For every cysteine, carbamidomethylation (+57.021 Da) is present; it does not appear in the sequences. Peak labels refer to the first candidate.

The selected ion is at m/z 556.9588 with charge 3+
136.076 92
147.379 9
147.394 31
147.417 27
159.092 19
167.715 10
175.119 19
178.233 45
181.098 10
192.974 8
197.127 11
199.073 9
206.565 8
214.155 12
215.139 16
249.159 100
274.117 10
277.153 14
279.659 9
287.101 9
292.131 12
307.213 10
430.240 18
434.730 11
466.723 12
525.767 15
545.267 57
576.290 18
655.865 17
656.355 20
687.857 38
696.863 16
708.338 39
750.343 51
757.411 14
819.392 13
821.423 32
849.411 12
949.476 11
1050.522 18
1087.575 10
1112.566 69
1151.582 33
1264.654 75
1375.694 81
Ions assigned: 175.119 -> y1; 708.338 -> y5; 821.423 -> y6; 949.476 -> y7; 1050.522 -> y8; 525.767 -> y8^2+; 1151.582 -> y9; 576.290 -> y9^2+; 1264.654 -> y10; 696.863 -> y11^2+; 277.153 -> b2; 466.723 -> y7-NH3^2+; 1087.575 -> y9-CH4SO; 1375.694 -> y11-NH3; 687.857 -> y11-H2O^2+; 249.159 -> a2; 197.127 -> int LT-H2O; 215.139 -> int LT; 292.131 -> int YQ; 136.076 -> imm. Y
Rank 1: LYQLTTQLEEM[+15.9949]KR
Match confidence: 99%
Other possibilities: nothing close
Mods: oxidation on M11
Formula: C72H121N19O24S
Mass error: -0.4 ppm
Share of listed intensity explained: 57%
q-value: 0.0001
Precursor neutral mass: 1667.855 Da

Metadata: Species in the dataset: Spodoptera frugiperda and Trichoplusia ni. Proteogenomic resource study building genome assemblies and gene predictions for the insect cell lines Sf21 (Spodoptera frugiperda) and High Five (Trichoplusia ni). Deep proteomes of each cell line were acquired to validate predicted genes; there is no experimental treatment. The sample: strain: High Five; material: cells; extract: tryptic peptides, high pH reversed-phase prefractionated; method: MaxQuant Andromeda peak list, HCD FTMS. Protein cleavage by trypsin. Note that fragments of known charge are reported as if singly charged.